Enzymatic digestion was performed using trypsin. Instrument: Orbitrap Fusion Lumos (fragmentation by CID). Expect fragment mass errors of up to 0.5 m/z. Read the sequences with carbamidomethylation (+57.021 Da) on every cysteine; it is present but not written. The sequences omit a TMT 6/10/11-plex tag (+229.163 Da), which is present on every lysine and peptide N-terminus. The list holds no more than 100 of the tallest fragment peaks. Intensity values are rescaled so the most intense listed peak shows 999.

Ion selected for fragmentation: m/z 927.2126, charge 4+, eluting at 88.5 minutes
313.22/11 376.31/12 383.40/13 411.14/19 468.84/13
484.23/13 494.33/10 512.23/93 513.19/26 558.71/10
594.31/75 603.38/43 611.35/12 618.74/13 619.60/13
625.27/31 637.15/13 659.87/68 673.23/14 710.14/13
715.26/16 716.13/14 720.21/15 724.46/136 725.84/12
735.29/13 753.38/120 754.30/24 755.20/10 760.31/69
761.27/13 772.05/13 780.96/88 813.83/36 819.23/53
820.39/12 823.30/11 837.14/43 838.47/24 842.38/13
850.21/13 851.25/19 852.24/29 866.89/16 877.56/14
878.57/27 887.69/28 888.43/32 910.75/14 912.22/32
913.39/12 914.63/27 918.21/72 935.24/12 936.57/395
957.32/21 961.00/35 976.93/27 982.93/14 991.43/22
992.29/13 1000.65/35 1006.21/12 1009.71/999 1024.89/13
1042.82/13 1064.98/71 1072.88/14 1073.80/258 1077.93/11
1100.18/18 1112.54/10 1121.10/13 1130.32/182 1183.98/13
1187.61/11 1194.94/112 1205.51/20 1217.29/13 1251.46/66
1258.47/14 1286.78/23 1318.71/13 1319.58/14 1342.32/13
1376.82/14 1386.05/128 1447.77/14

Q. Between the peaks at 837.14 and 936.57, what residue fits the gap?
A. The gap amounts to 99.43; the matching residue is valine (V) at residue mass 99.07.

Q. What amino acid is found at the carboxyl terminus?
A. Arginine (R).

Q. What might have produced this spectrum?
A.
1) T(+79.97)PETVVPTALELQPSTSTDRPVTSEPTSQATR 98%

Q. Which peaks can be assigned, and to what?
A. 724.46 is b11^2+, 760.31 is y7, 761.27 is y7 M+1, 780.96 is b12^2+, 819.23 is b5-18, 820.39 is b5-18 M+1, 837.14 is b5, 838.47 is b6-98, 936.57 is b6, 957.32 is y27^3+, 961.00 is y18^2+, 1000.65 is y19-18^2+, 1009.71 is y19^2+, 1073.80 is y20^2+, 1130.32 is y21^2+ or b19-18^2+, 1194.94 is y22^2+, 1251.46 is y23^2+, 1286.78 is y24^2+, 1386.05 is y26^2+

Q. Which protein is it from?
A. Mediator of DNA damage checkpoint protein 1 (MDC1, Q14676), residues 1198 to 1229.